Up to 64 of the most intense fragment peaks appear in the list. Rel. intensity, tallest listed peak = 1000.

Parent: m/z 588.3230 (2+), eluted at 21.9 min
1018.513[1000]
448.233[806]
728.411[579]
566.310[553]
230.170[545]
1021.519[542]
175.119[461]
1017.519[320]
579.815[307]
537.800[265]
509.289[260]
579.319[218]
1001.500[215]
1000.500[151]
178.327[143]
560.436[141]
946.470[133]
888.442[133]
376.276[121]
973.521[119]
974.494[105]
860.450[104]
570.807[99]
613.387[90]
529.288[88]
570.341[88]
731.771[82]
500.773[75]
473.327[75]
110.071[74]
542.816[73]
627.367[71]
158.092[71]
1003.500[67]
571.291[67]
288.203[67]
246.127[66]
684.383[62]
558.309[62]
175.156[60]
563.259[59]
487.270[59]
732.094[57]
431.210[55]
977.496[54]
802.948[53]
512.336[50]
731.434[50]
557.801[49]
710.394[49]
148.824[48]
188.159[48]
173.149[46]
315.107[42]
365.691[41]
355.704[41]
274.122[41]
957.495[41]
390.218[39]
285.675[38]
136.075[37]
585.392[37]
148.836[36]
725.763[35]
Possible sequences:
1. TGPK(tmt)DC(cam)LR | secure, 99%
Elemental formula: C46[13C]4H87N14[15N]O15S
Error: -1.4 ppm
Neutral mass: 1174.631 Da
Order not fixed by the main ion series: P3-K4
Marked peaks: 175.12 (y1), 288.20 (y2), 448.23 (y3), 563.26 (y4), 509.29 (y6++), 537.80 (y7++), 613.39 (b4), 728.41 (b5), 888.44 (b6), 158.09 (y1-NH3), 431.21 (y3-NH3), 500.77 (y6-NH3++), 529.29 (y7-NH3++), 355.70 (b5-H2O++), 585.39 (a4), 860.45 (a6), 579.32 (precursor-H2O++), 579.82 (precursor-NH3++), 512.34 (internal GPK(tmt)), 570.34 (internal PK(tmt)D), 627.37 (internal GPK(tmt)D), 230.17 (cleaved tag)

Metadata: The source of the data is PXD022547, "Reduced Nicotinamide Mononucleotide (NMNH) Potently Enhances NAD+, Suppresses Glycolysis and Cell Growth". Species sampled: Homo sapiens. The proteins underwent trypsin digestion. Spectra were acquired by HCD fragmentation; the instrument was Orbitrap Fusion Lumos.